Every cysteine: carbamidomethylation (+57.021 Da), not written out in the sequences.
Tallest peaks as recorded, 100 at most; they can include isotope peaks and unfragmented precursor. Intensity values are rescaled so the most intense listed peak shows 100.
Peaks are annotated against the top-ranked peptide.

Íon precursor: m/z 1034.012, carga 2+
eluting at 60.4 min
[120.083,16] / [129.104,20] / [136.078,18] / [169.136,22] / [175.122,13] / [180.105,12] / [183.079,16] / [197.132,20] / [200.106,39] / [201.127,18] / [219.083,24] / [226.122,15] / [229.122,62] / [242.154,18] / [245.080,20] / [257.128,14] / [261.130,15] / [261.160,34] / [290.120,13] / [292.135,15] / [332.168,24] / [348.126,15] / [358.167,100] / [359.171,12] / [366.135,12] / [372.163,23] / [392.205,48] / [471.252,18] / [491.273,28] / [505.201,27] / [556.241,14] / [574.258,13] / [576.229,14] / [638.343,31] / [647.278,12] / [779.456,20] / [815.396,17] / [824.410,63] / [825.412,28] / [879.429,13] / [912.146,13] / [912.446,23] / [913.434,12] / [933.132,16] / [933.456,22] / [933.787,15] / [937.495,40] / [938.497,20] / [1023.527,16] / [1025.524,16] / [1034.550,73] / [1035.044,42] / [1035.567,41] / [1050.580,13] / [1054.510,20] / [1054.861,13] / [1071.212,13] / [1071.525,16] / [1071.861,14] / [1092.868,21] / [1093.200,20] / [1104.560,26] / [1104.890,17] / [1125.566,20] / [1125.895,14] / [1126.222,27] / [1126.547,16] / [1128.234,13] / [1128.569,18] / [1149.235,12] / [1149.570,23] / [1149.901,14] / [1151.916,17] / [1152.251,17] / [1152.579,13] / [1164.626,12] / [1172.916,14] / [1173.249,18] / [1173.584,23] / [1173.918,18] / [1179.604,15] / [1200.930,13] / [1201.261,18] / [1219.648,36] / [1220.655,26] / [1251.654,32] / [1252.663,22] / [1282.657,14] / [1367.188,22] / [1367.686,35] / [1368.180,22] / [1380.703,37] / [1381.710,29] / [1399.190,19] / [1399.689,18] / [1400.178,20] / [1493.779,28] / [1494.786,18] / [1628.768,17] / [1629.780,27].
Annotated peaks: 261.160: y2 +NK | 392.205: y3 +M | 491.273: y4 +V | 638.343: y5 +F | 824.410: y7 +GE | 937.495: y8 +I | 1050.580: y9 +I | 1164.626: y10 +N | 1251.654: y11 +S | 1380.703: y12 +E | 1493.779: y13 +I | 200.106: b2 +AQ | 257.128: b3 +G | 574.258: b6 +TSE | 129.104: y1-H2O | 183.079: b2-NH3 | 556.241: b6-H2O | 1282.657: b13-H2O | 120.083: immonium F | 825.412: y7 M+1 | 938.497: y8 M+1 | 1252.663: y11 M+1 | 1381.710: y12 M+1 | 1494.786: y13 M+1
Candidates, best first:
* AQGTSEIESNIIGEFVMNK [90%]
Mods: none
Elemental formula: C88H143N23O32S
Theoretical neutral mass: 2065.9990 Da
Explained intensity: 28%
Bond coverage: 13 of 18
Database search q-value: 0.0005
Taxon: Brochothrix thermosphacta
Stretches of unproven order: A1-Q2, T4-E6, G13-E14, N18-K19

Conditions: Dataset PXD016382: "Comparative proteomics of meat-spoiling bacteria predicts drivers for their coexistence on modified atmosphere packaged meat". The sample: material: bacterial cells; medium: meat simulation medium; time: exponential growth phase. Digestion was done with trypsin. Mass spectrometer Q Exactive HF-X, fragmentation HCD.